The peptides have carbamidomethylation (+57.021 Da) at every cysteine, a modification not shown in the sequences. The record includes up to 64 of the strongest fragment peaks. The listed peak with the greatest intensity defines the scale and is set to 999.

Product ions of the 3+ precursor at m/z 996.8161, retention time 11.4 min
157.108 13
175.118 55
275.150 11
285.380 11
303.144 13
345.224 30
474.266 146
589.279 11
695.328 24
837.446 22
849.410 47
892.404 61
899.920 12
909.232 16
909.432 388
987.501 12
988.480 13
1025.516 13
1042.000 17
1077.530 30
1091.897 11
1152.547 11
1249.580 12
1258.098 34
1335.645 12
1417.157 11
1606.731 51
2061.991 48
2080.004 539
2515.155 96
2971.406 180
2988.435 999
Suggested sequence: RYMMIVDPAISSSGPAGSYRPYDEGLR
Match confidence: 0.90
Other possibilities: none in contention
Mods: none
Elemental formula: C130H202N36O41S2
Mass error: -0.2 ppm
Bonds covered: 7 of 26
Peak labels: y1 175.118; y3 345.224; y4 474.266; y7 849.410; y17(2+) 899.920; y20 2080.004; b7 909.432; b9 1077.530; b23 2515.155; b23(2+) 1258.098; y1-H2O 157.108; y8-H2O 987.501; y20-H2O 2061.991; b2-NH3 303.144; b7-NH3 892.404; b8-H2O 988.480; b23-NH3(2+) 1249.580; p 2988.435

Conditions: Conditions of this sample: material: cells. Protease: trypsin. Recorded on Orbitrap Fusion Lumos.